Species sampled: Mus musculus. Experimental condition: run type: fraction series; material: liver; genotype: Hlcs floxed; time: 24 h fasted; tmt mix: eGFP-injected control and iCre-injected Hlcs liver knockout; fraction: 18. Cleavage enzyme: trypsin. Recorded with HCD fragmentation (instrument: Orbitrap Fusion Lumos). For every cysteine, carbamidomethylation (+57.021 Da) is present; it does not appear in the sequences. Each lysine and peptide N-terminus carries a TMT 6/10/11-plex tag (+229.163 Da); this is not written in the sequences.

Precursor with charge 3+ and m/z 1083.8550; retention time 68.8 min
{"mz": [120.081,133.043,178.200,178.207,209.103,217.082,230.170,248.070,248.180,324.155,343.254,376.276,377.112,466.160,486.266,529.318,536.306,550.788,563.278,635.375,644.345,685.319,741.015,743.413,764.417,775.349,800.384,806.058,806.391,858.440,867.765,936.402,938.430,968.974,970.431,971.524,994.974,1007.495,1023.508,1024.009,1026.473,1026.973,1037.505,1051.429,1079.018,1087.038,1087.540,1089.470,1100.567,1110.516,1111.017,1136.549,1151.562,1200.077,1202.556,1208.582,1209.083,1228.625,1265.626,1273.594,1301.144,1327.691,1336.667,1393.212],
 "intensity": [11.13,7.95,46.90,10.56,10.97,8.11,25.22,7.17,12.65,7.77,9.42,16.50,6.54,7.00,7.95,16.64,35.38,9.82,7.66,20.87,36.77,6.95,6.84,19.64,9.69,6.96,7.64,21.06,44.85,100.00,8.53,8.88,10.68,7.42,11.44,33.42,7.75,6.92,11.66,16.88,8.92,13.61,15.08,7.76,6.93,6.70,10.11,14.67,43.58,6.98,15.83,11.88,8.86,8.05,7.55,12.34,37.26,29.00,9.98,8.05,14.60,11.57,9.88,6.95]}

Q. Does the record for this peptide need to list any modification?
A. No, none.

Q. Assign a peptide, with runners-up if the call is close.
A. LADDVDLEQVANETHGHVGADLAALCSEA
Certainty: secure
Alternatives: none

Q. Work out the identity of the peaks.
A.
b6 858.44
b8 1100.57
b4 644.35
b7 971.52
b9 1228.63
cleaved tag 230.17
b5 743.41
b3 529.32
b17^2 1037.51
b21^2 1208.58
b10 1327.69
b18^2+i 1087.54
b1 343.25
b21-NH3^2 1200.08
imm(C(cam)) 133.04
b16^2 968.97
y4 466.16
b18^2 1087.04
int. CSE 377.11

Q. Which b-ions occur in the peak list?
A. b1, b3, b4, b5, b6, b7, b8, b9, b10, b16, b17, b18 and b21.